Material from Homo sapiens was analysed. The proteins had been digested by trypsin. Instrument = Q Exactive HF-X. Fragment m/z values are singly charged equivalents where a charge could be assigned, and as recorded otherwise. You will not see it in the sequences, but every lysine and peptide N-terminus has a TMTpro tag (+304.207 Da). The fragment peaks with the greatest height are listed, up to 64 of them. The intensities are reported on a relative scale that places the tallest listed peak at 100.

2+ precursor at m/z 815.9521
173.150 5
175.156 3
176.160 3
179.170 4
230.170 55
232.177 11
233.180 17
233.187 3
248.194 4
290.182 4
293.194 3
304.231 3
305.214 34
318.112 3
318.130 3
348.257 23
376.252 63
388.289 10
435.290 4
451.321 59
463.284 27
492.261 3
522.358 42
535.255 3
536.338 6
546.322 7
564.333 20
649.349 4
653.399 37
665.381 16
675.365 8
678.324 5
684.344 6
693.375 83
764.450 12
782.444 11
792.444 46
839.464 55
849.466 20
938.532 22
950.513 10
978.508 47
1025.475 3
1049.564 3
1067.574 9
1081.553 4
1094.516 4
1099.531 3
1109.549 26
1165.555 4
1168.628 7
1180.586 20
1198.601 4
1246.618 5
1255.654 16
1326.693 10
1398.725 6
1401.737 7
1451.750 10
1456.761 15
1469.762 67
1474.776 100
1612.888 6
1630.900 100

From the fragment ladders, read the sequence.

In neutral form, the 2+ precursor at m/z 815.9521 has a mass of 1629.890 Da.

The y-ion series, read from the C-terminus, with a start of 19.018 (water plus a proton):
y1 451.321: +432.303 = K(+304.21)
y2 522.358: +71.037 = A
y3 653.399: +131.041 = M
y4 782.444: +129.045 = E
y5 839.464: +57.020 = G
y6 938.532: +99.068 = V
y7 1067.574: +129.042 = E
y8 1168.628: +101.054 = T
y9 1255.654: +87.026 = S
Last y -> MH+ (whole peptide): 375.24 = A with the terminal +304.21

b ladder from the N-terminus, baseline proton = 1.007:
b1 376.252: +375.245 = A with the terminal +304.21
b2 463.284: +87.032 = S
b3 564.333: +101.049 = T
b4 693.375: +129.042 = E
b5 792.444: +99.069 = V
b6 849.466: +57.022 = G
b7 978.508: +129.042 = E
b8 1109.549: +131.041 = M
b9 1180.586: +71.037 = A
Last b -> MH+ - H2O (whole peptide): 432.30 = K(+304.21)

The matched peptide reads ASTEVGEMAK and has a calculated mass of 1629.889 Da.

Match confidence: 0.99
What each peak is:
1630.900: precursor
693.375: b4
376.252: b1
451.321: y1
839.464: y5
978.508: b7
792.444: b5
522.358: y2
653.399: y3
305.214: tag ion
463.284: b2
1109.549: b8
348.257: a1
938.532: y6
849.466: b6
1180.586: b9
564.333: b3
665.381: a4
1255.654: y9
764.450: a5
782.444: y4
950.513: a7
1067.574: y7
675.365: b4-H2O
546.322: b3-H2O
1168.628: y8
536.338: a3
1081.553: a8
435.290: a2
318.130: int STE
1049.564: y7-H2O
318.112: int GEM